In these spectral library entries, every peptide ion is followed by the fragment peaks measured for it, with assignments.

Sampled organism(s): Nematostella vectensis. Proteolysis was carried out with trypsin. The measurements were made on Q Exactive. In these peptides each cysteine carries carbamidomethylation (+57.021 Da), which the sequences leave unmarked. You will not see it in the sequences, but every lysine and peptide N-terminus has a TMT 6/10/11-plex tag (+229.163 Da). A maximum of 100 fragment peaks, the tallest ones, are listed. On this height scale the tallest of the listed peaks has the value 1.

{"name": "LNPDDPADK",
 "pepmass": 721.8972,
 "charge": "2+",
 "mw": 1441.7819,
 "mz": [100.101, 110.071, 140.047, 158.135, 173.149, 175.118, 175.156, 176.159, 186.152, 188.159, 229.166, 229.184, 230.169, 248.180, 284.122, 313.242, 315.258, 328.113, 330.197, 330.268, 343.253, 360.280, 375.271, 376.274, 412.275, 413.305, 425.129, 429.301, 442.155, 457.295, 458.277, 491.301, 493.753, 501.266, 502.263, 524.295, 524.628, 535.277, 554.349, 562.337, 611.228, 641.379, 658.387, 659.390, 669.374, 689.857, 712.417, 725.272, 756.408, 766.390, 767.373, 774.416, 784.401, 829.368, 889.443, 952.489, 968.487, 986.495, 1067.515, 1085.528, 1100.538, 1111.502, 1213.625, 1267.636, 1284.659, 1285.656, 1424.775],
 "h": [0.01, 0.02, 0.03, 0.02, 0.02, 0.03, 0.02, 0.07, 0.01, 0.05, 0.02, 0.02, 0.74, 0.01, 0.01, 0.02, 0.20, 0.03, 0.01, 0.02, 0.34, 0.02, 0.01, 0.53, 0.01, 0.01, 0.01, 0.09, 0.02, 0.41, 0.01, 0.09, 0.01, 0.01, 0.05, 0.04, 0.03, 0.01, 0.02, 0.04, 0.01, 0.03, 0.02, 1.00, 0.19, 0.01, 0.04, 0.01, 0.01, 0.01, 0.02, 0.14, 0.68, 0.02, 0.03, 0.02, 0.01, 0.19, 0.12, 0.03, 0.10, 0.01, 0.03, 0.03, 0.04, 0.18, 0.04],
 "ann": ["", "", "", "", "", "", "", "", "", "", "", "", "whole tag", "", "internal DPA", "", "a1", "internal PDD", "y4^2", "", "b1", "", "", "y1", "", "", "", "a2", "internal NPDD", "b2", "", "y2", "y7^2", "", "", "", "", "", "b3", "y3", "internal PDDPAD", "y4-H2O", "", "y4", "b4", "", "", "", "y5-H2O", "b5-H2O", "b5-NH3", "y5", "b5", "", "y6", "b7", "y7-H2O", "y7", "b8", "", "y8", "", "", "", "", "", ""]}
Match confidence: 99%

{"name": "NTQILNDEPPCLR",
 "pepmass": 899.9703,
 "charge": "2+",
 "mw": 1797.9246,
 "mz": [101.071, 102.055, 110.071, 112.087, 120.081, 133.043, 138.055, 140.047, 150.055, 156.076, 158.093, 164.047, 167.081, 168.065, 175.118, 176.158, 182.058, 187.108, 188.160, 195.113, 198.086, 204.086, 212.140, 221.095, 230.113, 230.170, 248.181, 258.091, 266.079, 274.121, 284.090, 288.203, 289.094, 307.104, 316.218, 325.115, 327.148, 344.212, 355.143, 369.210, 371.173, 376.275, 390.201, 401.234, 417.266, 427.250, 430.243, 432.726, 445.259, 448.234, 462.287, 468.227, 473.328, 485.255, 486.238, 489.269, 494.250, 513.253, 528.261, 529.292, 545.285, 545.324, 551.329, 555.310, 573.318, 582.305, 625.311, 642.337, 642.394, 658.408, 669.376, 685.408, 686.401, 753.367, 771.378, 771.488, 799.484, 877.961, 886.408, 890.964, 891.454, 913.529, 983.424, 1000.448, 1009.533, 1011.527, 1028.554, 1113.533, 1129.608, 1140.572, 1157.597, 1226.613, 1337.638, 1354.674, 1455.720, 1541.759, 1569.761, 1623.767, 1640.801, 1641.801],
 "h": [0.01, 0.02, 0.07, 0.02, 0.02, 0.03, 0.02, 0.24, 0.02, 0.02, 0.02, 0.04, 0.02, 0.04, 0.22, 0.08, 0.03, 0.01, 0.03, 0.02, 0.02, 0.02, 0.01, 0.04, 0.02, 0.25, 0.02, 0.02, 0.05, 0.02, 0.02, 0.04, 0.03, 0.11, 0.06, 0.03, 0.02, 0.20, 0.03, 0.02, 0.02, 0.03, 0.03, 0.02, 0.05, 0.02, 0.01, 0.02, 0.13, 0.02, 0.02, 0.03, 0.02, 0.04, 0.03, 0.02, 0.02, 0.02, 0.05, 0.02, 0.02, 0.05, 0.02, 0.05, 0.29, 0.10, 0.14, 1.00, 0.02, 0.06, 0.02, 0.02, 0.24, 0.10, 0.34, 0.03, 0.12, 0.03, 0.04, 0.04, 0.15, 0.06, 0.03, 0.08, 0.05, 0.06, 0.31, 0.11, 0.07, 0.05, 0.25, 0.06, 0.02, 0.05, 0.07, 0.02, 0.05, 0.02, 0.12, 0.28],
 "ann": ["imm. Q", "imm. E", "", "imm. R-NH3", "", "imm. C(cam)", "", "", "", "", "y1-NH3", "", "", "", "y1", "", "", "", "", "internal PP", "", "", "", "", "internal TQ", "whole tag", "", "internal PC", "", "internal CL", "", "y2", "", "", "a1", "", "", "b1", "internal PPC", "", "internal PCL", "", "", "", "a2", "b2-H2O", "", "", "b2", "y3", "", "internal PPCL", "", "", "", "", "", "", "y4-NH3", "", "y4", "a3", "", "b3-H2O", "b3", "", "y5-NH3", "y5", "", "a4", "b4-NH3", "", "b4", "y6-H2O", "y6", "a5", "b5", "", "y7", "p-H2O^2", "p-NH3^2", "b6", "y8-NH3", "y8", "", "b7-NH3", "b7", "y9", "a8", "b8-NH3", "b8", "y10", "y11-NH3", "y11", "y12", "", "", "", "", ""]}
Match confidence: 99%

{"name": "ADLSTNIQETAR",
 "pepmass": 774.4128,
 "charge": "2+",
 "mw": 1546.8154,
 "mz": [100.103, 101.071, 110.071, 112.087, 115.086, 116.071, 120.081, 122.036, 133.043, 136.075, 138.054, 140.047, 150.054, 155.081, 157.108, 158.092, 164.046, 168.065, 173.091, 175.118, 176.159, 182.057, 188.159, 204.086, 216.097, 229.128, 230.169, 231.096, 246.155, 248.067, 248.180, 258.107, 266.078, 273.211, 284.088, 289.094, 301.206, 307.104, 318.233, 325.115, 329.192, 331.216, 344.248, 347.202, 351.198, 355.193, 369.209, 376.274, 407.719, 416.233, 446.142, 475.343, 476.246, 487.285, 505.227, 505.317, 513.251, 529.316, 544.307, 554.277, 604.298, 609.307, 616.350, 643.327, 665.346, 695.426, 717.392, 752.901, 757.352, 759.905, 766.339, 803.443, 831.435, 853.372, 878.381, 917.527, 932.486, 933.478, 944.519, 945.415, 1019.508, 1020.513, 1044.470, 1072.578, 1073.579, 1074.458, 1132.592, 1133.595, 1202.622, 1247.613, 1248.621, 1318.651, 1319.661, 1347.671, 1372.671, 1373.676, 1389.679, 1390.697, 1391.696, 1530.804],
 "h": [0.04, 0.07, 0.07, 0.10, 0.04, 0.04, 0.08, 0.03, 0.09, 0.07, 0.08, 1.00, 0.06, 0.06, 0.04, 0.18, 0.07, 0.12, 0.05, 0.52, 0.21, 0.05, 0.15, 0.03, 0.03, 0.08, 1.00, 0.05, 0.07, 0.04, 0.06, 0.05, 0.11, 0.24, 0.10, 0.07, 0.34, 0.26, 0.03, 0.10, 0.12, 0.03, 0.06, 0.19, 0.10, 0.03, 0.29, 0.22, 0.03, 0.54, 0.03, 0.04, 0.04, 0.07, 0.06, 0.10, 0.04, 0.08, 0.05, 0.06, 0.05, 0.05, 0.08, 0.03, 0.09, 0.07, 0.10, 0.17, 0.04, 0.04, 0.03, 0.04, 0.29, 0.04, 0.03, 0.04, 0.03, 0.07, 0.11, 0.03, 0.05, 0.13, 0.05, 0.03, 0.09, 0.04, 0.15, 0.37, 0.07, 0.05, 0.18, 0.04, 0.11, 0.04, 0.04, 0.10, 0.03, 0.36, 0.82, 0.17],
 "ann": ["", "imm. Q", "", "imm. R-NH3", "", "", "", "", "", "", "", "", "", "", "y1-H2O", "y1-NH3", "", "", "", "y1", "", "", "", "", "", "y2-NH3", "whole tag", "", "y2", "", "", "", "", "a1", "", "", "b1", "", "", "", "y3-H2O", "", "", "y3", "", "", "", "", "", "b2", "", "", "y4", "", "", "", "", "b3", "", "", "y5", "", "b4", "", "", "", "b5", "", "", "", "", "a6", "b6", "", "", "", "y8", "", "b7", "", "y9", "", "", "b8", "", "", "y10", "", "", "y11", "", "", "", "", "", "", "", "", "", ""]}
Match confidence: 99%

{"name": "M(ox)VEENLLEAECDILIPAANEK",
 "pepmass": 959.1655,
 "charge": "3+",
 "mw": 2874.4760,
 "mz": [102.055, 110.071, 120.080, 133.043, 136.075, 140.047, 141.102, 158.136, 169.096, 173.092, 176.159, 183.076, 185.055, 188.159, 199.180, 201.086, 201.122, 227.175, 229.118, 230.169, 240.134, 243.133, 248.180, 272.069, 276.064, 296.087, 312.118, 314.171, 330.128, 331.216, 359.212, 361.116, 361.153, 376.274, 377.205, 385.134, 387.095, 389.148, 405.106, 443.213, 458.133, 467.248, 476.143, 476.273, 486.289, 505.315, 539.337, 541.314, 577.315, 605.185, 605.317, 619.358, 626.368, 690.396, 692.342, 701.363, 718.268, 734.355, 755.411, 761.434, 784.401, 807.368, 835.453, 840.474, 848.398, 857.482, 858.484, 878.403, 884.454, 897.484, 953.486, 961.481, 971.571, 991.490, 1010.565, 1057.546, 1074.566, 1084.652, 1125.599, 1126.049, 1139.609, 1186.582, 1203.606, 1210.636, 1274.646, 1339.678, 1403.686, 1435.666, 1441.784, 1614.736, 1679.738, 1751.874, 1885.944, 2070.085, 2185.117, 2519.223, 2629.265, 2701.300, 2719.327, 2859.440],
 "h": [0.05, 0.03, 0.02, 0.06, 0.02, 0.02, 0.04, 0.02, 0.07, 0.02, 0.04, 0.04, 0.03, 0.02, 0.03, 0.10, 0.02, 0.03, 0.02, 0.31, 0.03, 0.09, 0.30, 0.03, 0.21, 0.03, 0.04, 0.03, 0.03, 0.04, 0.09, 0.02, 0.04, 0.23, 0.03, 0.03, 0.09, 0.04, 0.07, 0.02, 0.02, 0.02, 0.11, 0.03, 0.02, 0.07, 0.02, 0.02, 0.02, 0.04, 0.03, 0.11, 0.06, 0.08, 0.06, 0.02, 0.02, 0.04, 0.04, 0.06, 0.04, 0.11, 0.05, 0.02, 0.20, 0.02, 1.00, 0.06, 0.04, 0.05, 0.03, 0.42, 0.10, 0.03, 0.05, 0.02, 0.32, 0.06, 0.02, 0.02, 0.06, 0.03, 0.25, 0.03, 0.10, 0.02, 0.04, 0.05, 0.12, 0.02, 0.02, 0.02, 0.02, 0.06, 0.03, 0.03, 0.03, 0.02, 0.11, 0.06],
 "ann": ["imm. E", "", "", "imm. C(cam)", "", "", "internal PA-CO", "", "internal PA", "internal EA-CO", "", "internal EA-H2O", "", "", "internal LL-CO", "internal EA", "internal VE-CO", "internal LL", "internal VE", "whole tag", "internal PAA", "internal LE", "", "", "internal CD", "", "internal EAE-H2O", "internal LEA", "internal EAE", "", "", "internal AEC", "", "y1", "b1", "", "internal ECD-H2O", "internal CDI", "internal ECD", "internal LEAE", "", "", "internal AECD", "b2", "y7^2", "y2", "", "b3-CH4SO", "a3", "", "b3", "y3", "", "y4", "", "", "", "b4", "", "y5", "b5-CH4SO", "", "", "y6-H2O", "b5", "", "y6", "", "", "b6-CH4SO", "p-NH3^3", "b6", "y7", "", "b7-CH4SO", "b7-NH3", "b7", "y8", "", "", "b8-CH4SO", "b8-NH3", "b8", "", "b9", "", "b10", "", "", "b12-CH4SO", "", "", "", "", "", "", "", "", "", ""]}
Match confidence: 99%